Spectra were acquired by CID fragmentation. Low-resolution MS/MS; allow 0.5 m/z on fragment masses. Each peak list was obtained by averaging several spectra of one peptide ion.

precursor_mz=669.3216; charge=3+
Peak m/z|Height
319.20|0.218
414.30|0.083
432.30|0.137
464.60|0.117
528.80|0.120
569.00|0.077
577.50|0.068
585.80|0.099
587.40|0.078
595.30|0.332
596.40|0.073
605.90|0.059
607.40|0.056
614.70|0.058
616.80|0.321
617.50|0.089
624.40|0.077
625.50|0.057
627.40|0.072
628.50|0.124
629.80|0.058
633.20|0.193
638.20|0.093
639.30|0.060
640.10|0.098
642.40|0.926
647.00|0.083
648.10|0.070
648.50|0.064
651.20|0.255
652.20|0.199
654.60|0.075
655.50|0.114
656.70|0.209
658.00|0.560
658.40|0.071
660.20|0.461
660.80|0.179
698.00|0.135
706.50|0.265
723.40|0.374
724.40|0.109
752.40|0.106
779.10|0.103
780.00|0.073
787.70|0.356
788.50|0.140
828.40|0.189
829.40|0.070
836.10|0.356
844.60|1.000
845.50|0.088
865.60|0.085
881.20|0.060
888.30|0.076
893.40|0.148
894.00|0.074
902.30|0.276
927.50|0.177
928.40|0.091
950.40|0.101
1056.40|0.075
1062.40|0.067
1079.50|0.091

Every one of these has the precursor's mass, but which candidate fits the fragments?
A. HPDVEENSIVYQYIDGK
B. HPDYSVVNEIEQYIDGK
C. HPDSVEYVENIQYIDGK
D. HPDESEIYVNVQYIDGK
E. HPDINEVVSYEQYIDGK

Answer: C
The counts of b and y ions that match are 11 for A, 12 for B, 19 for C, 11 for D and 12 for E.

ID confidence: high, 99%
Matched peaks: {"y3": 319.20, "y4-H2O": 414.30, "y4": 432.30, "b9^2": 528.80, "b10^2": 585.80, "y5": 595.30, "y5 iso1": 596.40, "b11^2": 642.40, "b12^2": 706.50, "y6": 723.40, "y6 iso1": 724.40, "b13-H2O^2": 779.10, "b13^2": 787.70, "b7": 828.40, "b7 iso1": 829.40, "b14^2": 844.60, "b8": 927.50, "b8 iso1": 928.40, "y8": 950.40, "b9": 1056.40, "y9": 1079.50}